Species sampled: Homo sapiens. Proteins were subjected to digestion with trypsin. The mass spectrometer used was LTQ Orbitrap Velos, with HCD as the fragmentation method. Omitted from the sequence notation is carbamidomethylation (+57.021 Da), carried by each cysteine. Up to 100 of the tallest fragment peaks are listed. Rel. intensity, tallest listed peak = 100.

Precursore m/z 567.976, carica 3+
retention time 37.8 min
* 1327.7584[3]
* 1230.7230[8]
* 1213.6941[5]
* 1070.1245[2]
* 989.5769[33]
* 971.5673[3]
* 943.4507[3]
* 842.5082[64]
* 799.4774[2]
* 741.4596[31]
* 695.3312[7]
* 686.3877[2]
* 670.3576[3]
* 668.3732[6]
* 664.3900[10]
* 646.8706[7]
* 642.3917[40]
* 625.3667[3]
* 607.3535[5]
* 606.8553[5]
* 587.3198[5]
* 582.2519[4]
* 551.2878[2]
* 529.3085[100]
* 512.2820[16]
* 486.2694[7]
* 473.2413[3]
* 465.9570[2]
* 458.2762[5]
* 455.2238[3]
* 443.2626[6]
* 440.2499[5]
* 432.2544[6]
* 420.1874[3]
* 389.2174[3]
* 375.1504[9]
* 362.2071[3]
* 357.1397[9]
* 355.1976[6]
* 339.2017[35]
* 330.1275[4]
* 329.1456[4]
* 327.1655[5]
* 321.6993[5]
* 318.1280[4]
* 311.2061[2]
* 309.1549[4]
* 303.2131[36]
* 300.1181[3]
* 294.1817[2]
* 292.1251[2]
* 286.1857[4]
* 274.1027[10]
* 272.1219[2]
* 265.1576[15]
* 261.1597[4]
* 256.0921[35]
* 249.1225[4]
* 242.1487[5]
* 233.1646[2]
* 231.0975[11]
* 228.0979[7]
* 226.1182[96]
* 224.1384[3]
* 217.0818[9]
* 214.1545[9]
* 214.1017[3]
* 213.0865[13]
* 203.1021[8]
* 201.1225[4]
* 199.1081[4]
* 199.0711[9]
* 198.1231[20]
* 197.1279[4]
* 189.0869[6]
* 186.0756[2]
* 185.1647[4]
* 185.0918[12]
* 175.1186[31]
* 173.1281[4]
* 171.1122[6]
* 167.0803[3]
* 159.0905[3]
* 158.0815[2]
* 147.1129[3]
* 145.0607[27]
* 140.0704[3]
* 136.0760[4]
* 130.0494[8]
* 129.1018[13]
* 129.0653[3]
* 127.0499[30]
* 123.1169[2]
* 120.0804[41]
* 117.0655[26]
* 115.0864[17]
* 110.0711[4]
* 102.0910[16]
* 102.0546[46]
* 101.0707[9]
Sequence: GSETPQLFTVLPEKR
Reliability: very strong, 99%
PTMs: none; Cleavages seen: 12 of 14; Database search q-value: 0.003; Source protein: Splicing factor 3B subunit 2 (SF3B2, Q13435); Measured neutral mass: 1700.906 Da; Order not fixed by the main ion series: G1-S2, Q6-L7
Peak annotations: 101.0707 (imm Q) | 102.0546 (imm E) | 117.0655 (a2) | 120.0804 (imm F) | 127.0499 (b2-H2O) | 145.0607 (b2) | 171.1122 (int TP-CO) | 173.1281 (int TV-CO) | 175.1186 (y1) | 189.0869 (int SE-CO) | 198.1231 (int PQ-CO) | 199.0711 (int SE-H2O) | 199.1081 (int TP) | 201.1225 (int TV) | 203.1021 (int ET-CO) | 213.0865 (int ET-H2O) | 214.1545 (int QL-CO) | 217.0818 (int SE) | 226.1182 (int PQ) | 231.0975 (int ET) | 233.1646 (int LF-CO) | 242.1487 (int QL) | 249.1225 (int FT) | 256.0921 (b3-H2O) | 261.1597 (int LF) | 265.1576 (y4 2+) | 274.1027 (b3) | 286.1857 (y2-NH3) | 300.1181 (int SET-H2O) | 303.2131 (y2) | 309.1549 (int TPQ-H2O) | 318.1280 (int SET) | 321.6993 (y5 2+) | 327.1655 (int TPQ) | 339.2017 (int PQL) | 355.1976 (int PEK) | 357.1397 (b4-H2O) | 362.2071 (int LFT) | 375.1504 (b4) | 389.2174 (int QLF) | 432.2544 (y3) | 440.2499 (int TPQL) | 486.2694 (int PQLF) | 512.2820 (y4-NH3) | 529.3085 (y4) | 582.2519 (b6-H2O) | 587.3198 (int PQLFT) | 606.8553 (y10-H2O 2+) | 607.3535 (y10-NH3 2+) | 625.3667 (y5-NH3) | 642.3917 (y5) | 664.3900 (y11 2+) | 686.3877 (int PQLFTV) | 695.3312 (b7-H2O) | 741.4596 (y6) | 842.5082 (y7) | 943.4507 (b9-H2O) | 971.5673 (y8-H2O) | 989.5769 (y8) | 1213.6941 (y10-NH3) | 1230.7230 (y10) | 1327.7584 (y11)